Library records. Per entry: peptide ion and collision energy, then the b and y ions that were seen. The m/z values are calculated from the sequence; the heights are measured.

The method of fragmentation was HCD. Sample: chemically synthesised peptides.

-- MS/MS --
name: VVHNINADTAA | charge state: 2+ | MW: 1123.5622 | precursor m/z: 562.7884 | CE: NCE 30
mz:161.092 ab:100 <y2>
mz:199.144 ab:8 <b2>
mz:262.140 ab:14 <y3>
mz:336.203 ab:29 <b3>
mz:339.190 ab:18 <b6^2>
mz:374.709 ab:21 <b7^2>
mz:432.222 ab:50 <b8^2>
mz:450.246 ab:33 <b4>
mz:482.746 ab:99 <b9^2>
mz:563.330 ab:72 <b5>
mz:677.373 ab:54 <b6>
mz:748.410 ab:54 <b7>
mz:863.437 ab:99 <b8>
mz:964.485 ab:70 <b9>
mz:1035.522 ab:7 <b10>

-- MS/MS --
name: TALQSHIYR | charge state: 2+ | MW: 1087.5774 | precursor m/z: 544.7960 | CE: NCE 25
mz:173.092 ab:40 <b2>
mz:175.119 ab:12 <y1>
mz:286.176 ab:16 <b3>
mz:338.182 ab:21 <y2>
mz:402.212 ab:14 <y6^2>
mz:414.235 ab:11 <b4>
mz:451.266 ab:12 <y3>
mz:458.754 ab:100 <y7^2>
mz:494.272 ab:25 <y8^2>
mz:501.267 ab:4 <b5>
mz:588.325 ab:19 <y4>
mz:638.326 ab:7 <b6>
mz:675.357 ab:63 <y5>
mz:751.410 ab:10 <b7>
mz:803.416 ab:54 <y6>
mz:914.473 ab:7 <b8>
mz:916.500 ab:32 <y7>
mz:987.537 ab:2 <y8>

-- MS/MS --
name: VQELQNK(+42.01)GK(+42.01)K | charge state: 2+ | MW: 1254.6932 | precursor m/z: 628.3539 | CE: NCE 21
mz:147.113 ab:19 <y1>
mz:228.134 ab:69 <b2>
mz:317.218 ab:6 <y2>
mz:357.177 ab:35 <b3>
mz:374.240 ab:23 <y3>
mz:450.269 ab:1 <y7^2>
mz:470.261 ab:19 <b4>
mz:514.790 ab:10 <y8^2>
mz:544.345 ab:9 <y4>
mz:578.820 ab:30 <y9^2>
mz:598.320 ab:12 <b5>
mz:658.388 ab:31 <y5>
mz:712.362 ab:5 <b6>
mz:786.447 ab:35 <y6>
mz:882.468 ab:11 <b7>
mz:899.531 ab:36 <y7>
mz:939.489 ab:3 <b8>
mz:1028.573 ab:100 <y8>
mz:1109.595 ab:15 <b9>